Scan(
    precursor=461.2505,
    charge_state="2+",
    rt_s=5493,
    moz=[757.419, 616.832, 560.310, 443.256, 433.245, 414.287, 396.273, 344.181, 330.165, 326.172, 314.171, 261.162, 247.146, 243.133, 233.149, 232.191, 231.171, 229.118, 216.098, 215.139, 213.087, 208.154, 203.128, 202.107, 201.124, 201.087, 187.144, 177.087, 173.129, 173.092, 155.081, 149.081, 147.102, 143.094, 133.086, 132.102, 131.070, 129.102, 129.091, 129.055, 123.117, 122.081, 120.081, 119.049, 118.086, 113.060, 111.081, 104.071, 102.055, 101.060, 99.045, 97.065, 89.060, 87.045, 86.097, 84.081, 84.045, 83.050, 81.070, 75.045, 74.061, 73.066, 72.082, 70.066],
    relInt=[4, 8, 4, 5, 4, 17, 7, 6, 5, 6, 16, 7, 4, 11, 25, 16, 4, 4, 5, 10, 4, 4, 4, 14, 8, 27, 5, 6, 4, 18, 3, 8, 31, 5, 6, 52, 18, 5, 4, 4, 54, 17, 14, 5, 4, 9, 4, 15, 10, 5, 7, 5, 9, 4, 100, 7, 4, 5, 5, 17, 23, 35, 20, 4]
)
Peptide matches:
1. LEGFLETL (moderate)
2. AELFVETI (very weak)
Peaks accounted for (top candidate): 74.061 = imm T; 84.045 = imm E-H2O; 86.097 = imm L/I; 102.055 = imm E; 120.081 = imm F; 132.102 = y1; 215.139 = a2; 233.149 = y2; 243.133 = b2; 344.181 = y3-H2O; 560.310 = b5

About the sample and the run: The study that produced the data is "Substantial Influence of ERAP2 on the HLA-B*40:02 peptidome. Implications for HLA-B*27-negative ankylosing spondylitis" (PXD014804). The origin of the sample is Homo sapiens. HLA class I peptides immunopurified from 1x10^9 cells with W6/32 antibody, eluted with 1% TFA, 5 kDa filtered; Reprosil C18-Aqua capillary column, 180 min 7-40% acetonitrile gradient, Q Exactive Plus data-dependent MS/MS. Recorded for this sample: strain: HMy2.C1R transfected with HLA-B*40:02; material: B lymphoblastoid cells; extract: HLA class I-bound peptides (W6/32 immunoaffinity, acid elution). Peptides analyzed as is, no protease digest. The peptide ions were fragmented by HCD.